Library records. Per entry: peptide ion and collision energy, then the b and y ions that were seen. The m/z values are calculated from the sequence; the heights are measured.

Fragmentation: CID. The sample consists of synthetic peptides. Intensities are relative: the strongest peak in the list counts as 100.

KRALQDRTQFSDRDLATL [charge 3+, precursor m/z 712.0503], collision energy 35
925.474:100 (y(16)^2)
723.876:91 (b(12)^2)
688.399:81 (y(6))
890.458:32 (y(8))
549.312:23 (b(9)^2)
434.759:15 (b(7)^2)
1037.526:13 (y(9))
285.203:11 (b(2))
597.383:11 (b(5))
1266.632:11 (y(11))
233.150:9 (y(2))
833.413:9 (y(14)^2)
859.440:9 (b(14)^2)
1003.524:9 (y(17)^2)
622.847:6 (b(10)^2)
633.820:6 (y(11)^2)
666.363:6 (b(11)^2)
769.384:6 (y(13)^2)
356.240:4 (b(3))
469.325:4 (b(4))
519.267:4 (y(9)^2)
532.298:4 (y(5))
583.296:4 (y(10)^2)
801.927:4 (b(13)^2)
803.426:4 (y(7))
868.511:4 (b(7))
951.501:4 (b(16)^2)
1165.585:4 (y(10))
417.271:2 (y(4))
712.410:2 (b(6))

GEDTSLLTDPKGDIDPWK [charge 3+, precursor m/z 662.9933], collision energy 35
900.954:100 (y(16)^2)
528.280:41 (y(9)^2)
792.917:32 (y(14)^2)
843.441:24 (y(15)^2)
749.401:19 (y(13)^2)
585.793:17 (y(10)^2)
692.859:13 (y(12)^2)
636.317:10 (y(11)^2)
430.245:8 (y(3))
817.394:5 (b(8))
932.421:5 (b(9))
403.146:4 (b(4))
603.262:4 (b(6))
716.346:4 (b(7))
779.368:3 (b(15)^2)
302.098:2 (b(3))
490.178:2 (b(5))
830.404:2 (y(7))
1055.552:1 (y(9))

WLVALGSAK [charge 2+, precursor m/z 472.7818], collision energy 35
645.393:100 (y(7))
300.171:37 (b(2))
546.325:28 (y(6))
399.239:11 (b(3))
362.203:7 (y(4))
758.477:6 (y(8))
583.360:4 (b(5))
305.182:1 (y(3))

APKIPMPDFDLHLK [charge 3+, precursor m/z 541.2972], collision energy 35
492.761:100 (y(8)^2)
638.369:66 (b(6))
984.515:31 (y(8))
606.808:18 (y(10)^2)
772.435:15 (y(6))
410.276:14 (b(4))
386.721:13 (y(6)^2)
738.389:12 (b(13)^2)
625.367:11 (y(5))
727.397:11 (y(12)^2)
775.924:11 (y(13)^2)
887.462:11 (y(7))
507.329:9 (b(5))
663.350:9 (y(11)^2)
425.728:8 (b(8)^2)
254.168:7 (b(5)^2)
499.262:7 (b(9)^2)
510.340:7 (y(4))
850.449:6 (b(8))
319.688:5 (b(6)^2)
681.847:4 (b(12)^2)
260.197:3 (y(2))
397.256:3 (y(3))
613.318:3 (b(11)^2)
297.192:2 (b(3))
368.215:2 (b(7)^2)
556.776:2 (b(10)^2)
169.097:1 (b(2))
313.187:1 (y(5)^2)

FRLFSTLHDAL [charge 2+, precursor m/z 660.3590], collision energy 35
559.293:100 (b(9)^2)
594.812:96 (b(10)^2)
651.361:34 (b(5))
865.493:27 (b(7))
501.780:17 (b(8)^2)
455.225:9 (y(4))
586.825:6 (y(10)^2)
564.329:5 (b(4))
752.409:5 (b(6))
568.309:4 (y(5))
1002.552:4 (b(8))
756.389:3 (y(7))
1016.541:3 (y(9))
304.177:2 (b(2))
508.774:2 (y(9)^2)
669.357:1 (y(6))

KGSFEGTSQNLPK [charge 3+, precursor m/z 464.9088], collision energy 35
244.166:100 (y(2))
575.280:88 (b(11)^2)
623.807:59 (b(12)^2)
599.351:35 (y(5))
471.293:29 (y(4))
343.695:24 (y(6)^2)
354.172:24 (b(7)^2)
686.383:24 (y(6))
357.250:18 (y(3))
518.738:18 (b(10)^2)
549.267:18 (b(5))
397.688:12 (b(8)^2)
420.224:12 (b(4))
422.730:12 (y(8)^2)
606.288:12 (b(6))
707.336:12 (b(7))
394.219:6 (y(7)^2)

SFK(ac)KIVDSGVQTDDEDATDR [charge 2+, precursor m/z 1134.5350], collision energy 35
1408.582:100 (y(13))
860.488:54 (b(7))
1523.609:40 (y(14))
1622.678:33 (y(15))
821.327:26 (y(7))
1321.550:21 (y(12))
462.231:19 (y(4))
706.300:19 (y(6))
1735.762:19 (y(16))
646.392:18 (b(5))
745.461:18 (b(6))
1037.402:17 (y(9))
932.432:16 (y(17)^2)
1103.609:16 (b(10))
1017.485:15 (y(18)^2)
405.213:13 (b(3))
1562.770:13 (b(14))
1447.743:12 (b(13))
1165.460:10 (y(10))
1806.839:9 (b(16))
577.258:7 (y(5))
936.354:7 (y(8))
947.520:6 (b(8))
1264.529:6 (y(11))
1091.019:5 (y(19)^2)
1863.857:5 (y(17))
533.308:4 (b(4))
1231.668:3 (b(11))
1332.716:3 (b(12))
1691.812:3 (b(15))
391.194:2 (y(3))
632.768:2 (y(11)^2)
762.308:2 (y(14)^2)
1004.541:2 (b(9))
1877.876:2 (b(17))
616.338:1 (b(11)^2)
704.795:1 (y(13)^2)
724.375:1 (b(13)^2)